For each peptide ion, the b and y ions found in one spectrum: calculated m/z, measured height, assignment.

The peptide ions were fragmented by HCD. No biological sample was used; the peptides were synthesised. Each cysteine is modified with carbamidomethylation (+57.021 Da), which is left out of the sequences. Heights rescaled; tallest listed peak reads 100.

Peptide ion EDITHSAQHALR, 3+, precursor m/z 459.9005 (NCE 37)
175.1190	85	y1
245.0768	24	b2
248.6532	23	y4 2+
288.2030	26	y2
312.6824	2	y5 2+
348.2010	3	y6 2+
358.1609	2	b3
359.2401	76	y3
391.7170	19	y7 2+
496.2990	52	y4
510.7703	16	y9 2+
624.3576	23	y5
624.8258	2	y11 2+
695.3947	38	y6
782.4268	100	y7
882.3952	2	b8
919.4857	9	y8
1020.5333	4	y9

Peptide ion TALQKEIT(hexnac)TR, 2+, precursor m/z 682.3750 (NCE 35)
173.0921	91	b2
175.1190	17	y1
276.1666	4	y2
286.1761	78	b3
414.2347	11	b4
580.2937	17	y3
671.3723	18	b6
693.3777	35	y4
784.4564	9	b7
822.4203	75	y5
950.5153	100	y6
1078.5739	46	y7
1191.6580	19	y8

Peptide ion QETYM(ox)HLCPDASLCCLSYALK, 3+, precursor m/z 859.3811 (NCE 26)
147.1128	15	y1
258.1085	14	b2
260.1969	13	y2
331.2340	16	y3
460.2025	4	b7 2+
494.2973	13	y4
507.7410	31	y8 2+
564.2830	11	y9 2+
581.3293	24	y5
607.7990	2	y10 2+
646.2578	3	b10 2+
681.7763	7	b11 2+
694.4134	15	y6
725.2923	3	b12 2+
749.3574	32	y13 2+
806.3138	2	b6
829.3727	8	y14 2+
854.4440	47	y7
919.3978	3	b7
954.4443	3	y16 2+
998.4070	10	b16 2+
1014.4747	100	y8
1079.4285	11	b8
1127.5587	26	y9
1160.0175	12	y19 2+
1214.5908	32	y10
1285.6279	13	y11
1400.6549	4	y12
1497.7076	23	y13

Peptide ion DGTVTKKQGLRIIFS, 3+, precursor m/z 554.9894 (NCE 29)
106.0499	67	y1
173.0557	18	b2
253.1183	56	y2
274.1034	22	b3
373.1718	4	b4
429.7376	6	b8 2+
531.3269	9	y9 2+
592.8409	9	b11 2+
595.3744	2	y10 2+
635.3875	10	y5
645.8983	63	y11 2+
649.3830	18	b12 2+
695.4324	49	y12 2+
705.9250	100	b13 2+
730.4094	18	b7
745.9563	21	y13 2+
774.4670	13	y14 2+
779.4592	50	b14 2+
805.4930	16	y7
933.5516	7	y8

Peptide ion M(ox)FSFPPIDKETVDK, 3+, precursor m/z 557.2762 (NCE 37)
147.1128	36	y1
262.1397	28	y2
295.1111	22	b2
360.2003	3	y6 2+
361.2082	7	y3
382.1431	7	b3
462.2558	13	y4
522.7822	39	y9 2+
529.2115	3	b4
571.3086	100	y10 2+
591.2985	17	y5
719.3934	16	y6
834.4203	38	y7
836.4011	3	b7
947.5044	13	y8
1044.5571	44	y9
1141.6100	20	y10

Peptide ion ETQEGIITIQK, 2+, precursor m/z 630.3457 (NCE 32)
147.1128	30	y1
231.0975	13	b2
275.1714	68	y2
359.1561	13	b3
388.2554	45	y3
488.1987	3	b4
489.3031	100	y4
515.3006	4	y9 2+
545.2202	3	b5
602.3872	79	y5
658.3043	3	b6
715.4713	12	y6
772.4927	56	y7
901.5353	23	y8
1029.5939	3	y9

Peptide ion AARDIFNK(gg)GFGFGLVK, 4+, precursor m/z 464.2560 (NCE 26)
143.0815	2	b2
147.1128	18	y1
180.1363	3	y3 2+
207.6084	7	b4 2+
208.6470	6	y4 2+
246.1812	27	y2
264.1505	3	b5 2+
282.1812	15	y5 2+
299.1826	3	b3
310.6920	4	y6 2+
337.6847	6	b6 2+
344.1858	3	b8 3+
359.2653	10	y3
363.1930	3	b9 3+
384.2262	4	y7 2+
394.7061	6	b7 2+
412.2158	1	b10 3+
414.2096	36	b4
416.2867	100	y4
431.2229	2	b11 3+
443.2434	3	y11 3+
480.2457	2	b12 3+
515.7751	11	b8 2+
527.2936	81	b5
533.8058	38	y9 2+
544.2858	11	b9 2+
563.3552	24	y5
571.3141	2	y14 3+
590.8273	53	y10 2+
594.9932	7	y15 3+
617.8200	8	b10 2+
620.3766	70	y6
646.3307	23	b11 2+
664.3615	15	y11 2+
674.3621	31	b6
719.8649	2	b12 2+
748.3757	4	b13 2+
767.4450	14	y7
788.4050	15	b7
804.9177	1	b14 2+
824.4665	38	y8
1030.5428	1	b8
1066.6044	2	y9

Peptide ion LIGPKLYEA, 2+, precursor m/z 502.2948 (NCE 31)
219.0975	3	y2
227.1754	37	b2
284.1969	3	b3
509.3446	10	b5
622.4286	13	b6
623.3399	7	y5
720.3926	16	y6
777.4141	100	y7
785.4920	21	b7
890.4982	15	y8
914.5346	14	b8